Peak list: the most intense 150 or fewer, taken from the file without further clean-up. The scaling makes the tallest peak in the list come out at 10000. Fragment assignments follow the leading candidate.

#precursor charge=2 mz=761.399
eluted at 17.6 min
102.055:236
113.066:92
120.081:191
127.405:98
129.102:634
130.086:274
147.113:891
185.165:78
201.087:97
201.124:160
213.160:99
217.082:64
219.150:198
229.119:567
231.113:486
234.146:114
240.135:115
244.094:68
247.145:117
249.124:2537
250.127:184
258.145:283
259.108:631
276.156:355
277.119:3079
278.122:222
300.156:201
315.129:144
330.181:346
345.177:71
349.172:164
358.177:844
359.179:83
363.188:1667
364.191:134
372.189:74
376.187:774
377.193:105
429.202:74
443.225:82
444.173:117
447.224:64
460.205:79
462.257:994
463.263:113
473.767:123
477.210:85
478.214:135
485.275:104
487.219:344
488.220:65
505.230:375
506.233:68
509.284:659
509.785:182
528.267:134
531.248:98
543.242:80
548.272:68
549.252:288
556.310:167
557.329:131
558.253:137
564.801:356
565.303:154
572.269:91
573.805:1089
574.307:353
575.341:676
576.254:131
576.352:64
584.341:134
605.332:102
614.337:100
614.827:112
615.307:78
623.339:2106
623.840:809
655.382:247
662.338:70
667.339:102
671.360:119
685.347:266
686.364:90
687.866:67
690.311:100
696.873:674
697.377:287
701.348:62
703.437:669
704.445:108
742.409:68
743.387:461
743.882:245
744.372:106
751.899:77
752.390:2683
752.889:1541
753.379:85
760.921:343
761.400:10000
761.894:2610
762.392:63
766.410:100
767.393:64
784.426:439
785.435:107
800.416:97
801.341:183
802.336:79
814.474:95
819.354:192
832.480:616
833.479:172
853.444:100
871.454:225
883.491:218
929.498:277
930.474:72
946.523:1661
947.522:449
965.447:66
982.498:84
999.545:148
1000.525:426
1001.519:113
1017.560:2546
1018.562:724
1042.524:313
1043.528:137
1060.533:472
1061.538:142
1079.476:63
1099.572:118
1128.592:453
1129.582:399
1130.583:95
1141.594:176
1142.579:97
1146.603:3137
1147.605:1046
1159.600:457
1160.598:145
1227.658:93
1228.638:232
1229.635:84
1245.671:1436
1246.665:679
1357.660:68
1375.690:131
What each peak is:
a1+: 102.055
Imm-F: 120.081
y1-H2O+: 129.102
y1-NH3+: 130.086
y1+: 147.113
internal IV-CO: 185.165
internal EA: 201.087
internal VE-CO: 201.124
internal IV: 213.160
internal SE: 217.082
internal FV-CO: 219.150
internal VE: 229.119
internal NE: 244.094
internal FV: 247.145
a2+: 249.124
a2+ isotope: 250.127
y2-H2O+: 258.145
b2-H2O+: 259.108
y2+: 276.156
b2+: 277.119
b2+ isotope: 278.122
internal VEA: 300.156
internal EAN: 315.129
y3-H2O+: 345.177
b3-H2O+: 358.177
b3-H2O+ isotope: 359.179
y3+: 363.188
y3+ isotope: 364.191
internal NEK: 372.189
b3+: 376.187
b3+ isotope: 377.193
internal ANEK: 443.225
internal EANE: 444.173
internal FVEA: 447.224
y4+: 462.257
y4+ isotope: 463.263
y8++: 473.767
internal NEKI: 485.275
b4-H2O+: 487.219
b4-H2O+ isotope: 488.220
b4+: 505.230
b4+ isotope: 506.233
y9++: 509.284
y9++ isotope: 509.785
y5-H2O+: 557.329
b5-H2O+: 558.253
y10-H2O++: 564.801
y10-H2O++ isotope: 565.303
y10++: 573.805
y10++ isotope: 574.307
y5+: 575.341
y11-H2O++: 614.337
y11-NH3++: 614.827
b11-NH3++: 615.307
y11++: 623.339
y11++ isotope: 623.840
y12-H2O++: 687.866
b6+: 690.311
y12++: 696.873
y12++ isotope: 697.377
y6+: 703.437
y6+ isotope: 704.445
precursor-H2O++: 752.390
precursor-H2O++ isotope: 752.889
precursor++: 761.400
b7-H2O+: 801.341
y7-H2O+: 814.474
b7+: 819.354
y7+: 832.480
y7+ isotope: 833.479
y8-NH3+: 929.498
y8+: 946.523
y8+ isotope: 947.522
y9-H2O+: 999.545
y9-NH3+: 1000.525
y9+: 1017.560
y9+ isotope: 1018.562
b9-H2O+: 1042.524
b9-H2O+ isotope: 1043.528
b9+: 1060.533
b9+ isotope: 1061.538
y10-H2O+: 1128.592
y10-NH3+: 1129.582
y10-NH3+ isotope: 1130.583
b10-H2O+: 1141.594
b10-NH3+: 1142.579
y10+: 1146.603
y10+ isotope: 1147.605
b10+: 1159.600
b10+ isotope: 1160.598
y11-H2O+: 1227.658
y11+: 1245.671
y11+ isotope: 1246.665
b12-H2O+: 1357.660
Proposed peptide: EFVEANEKIVSEK
Certainty: 99%
Chemical formula: C67H108N16O24; Share of listed intensity explained: 84%; Backbone bonds with an ion: 12 of 12; From protein: Methyl-coenzyme M reductase subunit alpha (mcrA, Q6LWZ5); Location: 41-53

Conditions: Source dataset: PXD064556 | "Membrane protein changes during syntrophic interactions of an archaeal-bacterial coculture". The study covers Nitratidesulfovibrio vulgaris str. Hildenborough and Methanococcus maripaludis S2. Sample conditions: treatment: monoculture; material: whole cells; medium: CCMA medium, anaerobic, 37 °C; time: stationary phase. Protease used: trypsin. Instrument: Orbitrap Exploris 480, HCD.